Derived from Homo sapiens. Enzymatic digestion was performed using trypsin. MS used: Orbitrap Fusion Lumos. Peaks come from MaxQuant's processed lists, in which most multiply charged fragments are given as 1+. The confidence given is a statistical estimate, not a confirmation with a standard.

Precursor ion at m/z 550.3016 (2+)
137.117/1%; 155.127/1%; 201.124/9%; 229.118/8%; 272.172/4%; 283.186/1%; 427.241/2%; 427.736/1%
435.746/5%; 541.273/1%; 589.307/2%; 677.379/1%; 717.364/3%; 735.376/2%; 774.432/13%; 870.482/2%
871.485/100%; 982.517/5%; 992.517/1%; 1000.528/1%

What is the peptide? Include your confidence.
VEPPK[+8.0142]EEQK[+8.0142] (99%)

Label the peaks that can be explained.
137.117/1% y1-H2O; 155.127/1% y1; 201.124/9% a2; 229.118/8% b2; 272.172/4% unassigned; 283.186/1% y2; 427.241/2% y7-H2O²⁺; 427.736/1% y7-NH3²⁺
435.746/5% unassigned; 541.273/1% y4; 589.307/2% internal-PPK[+8.0142]EE; 677.379/1% y5; 717.364/3% internal-PPK[+8.0142]EEQ; 735.376/2% unassigned; 774.432/13% y6; 870.482/2% unassigned
871.485/100% y7; 982.517/5% y8-H2O; 992.517/1% unassigned; 1000.528/1% y8